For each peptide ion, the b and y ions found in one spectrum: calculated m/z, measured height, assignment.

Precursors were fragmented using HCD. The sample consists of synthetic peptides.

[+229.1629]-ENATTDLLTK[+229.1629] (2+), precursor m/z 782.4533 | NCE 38
359.213|47 b1
376.276|77 y1
473.256|36 b2
477.323|56 y2
544.293|27 b3
590.407|31 y3
645.341|20 b4
703.492|49 y4
746.388|14 b5
818.518|16 y5
861.415|100 b6
919.566|13 y6
974.499|37 b7
1020.614|9 y7
1087.583|24 b8
1091.651|9 y8
1188.631|6 b9
1205.694|17 y9

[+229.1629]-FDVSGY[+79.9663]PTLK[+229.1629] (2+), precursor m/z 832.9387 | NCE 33
376.276|76 y1
377.239|25 b1
489.360|18 y2
492.266|100 b2
537.775|1 y7++
590.407|3 y3
591.334|44 b3
678.366|26 b4
687.460|59 y4
735.387|15 b5
930.490|5 y5
978.417|34 b6
987.511|15 y6
1074.543|28 y7
1173.612|22 y8
1176.518|3 b8
1288.639|10 y9
1289.602|12 b9

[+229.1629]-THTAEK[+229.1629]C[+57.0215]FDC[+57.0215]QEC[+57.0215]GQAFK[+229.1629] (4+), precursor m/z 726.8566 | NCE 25
262.176|4 y2++
285.166|1 b3++
297.694|3 y3++
320.684|2 b4++
361.724|3 y4++
376.226|3 b6+++
376.276|47 y1
385.206|2 b5++
390.234|2 y5++
468.277|3 b2
470.250|10 y6++
478.592|1 b8+++
516.934|3 b9+++
523.344|91 y2
534.771|1 y7++
563.835|7 b6++
570.278|4 b10+++
594.381|85 y3
612.964|16 b11+++
643.850|4 b7++
655.978|43 b12+++
709.322|43 b13+++
717.384|17 b8++
722.440|6 y4
728.329|19 b14+++
769.404|2 b5
771.015|100 b15+++
774.898|15 b9++
779.461|33 y5
794.694|78 b16+++
843.717|6 b17+++
854.913|7 b10++
918.942|24 b11++
939.492|18 y6
983.464|51 b12++
1063.479|15 b13++
1068.535|5 y7
1091.990|21 b14++
1156.019|9 b15++
1191.537|5 b16++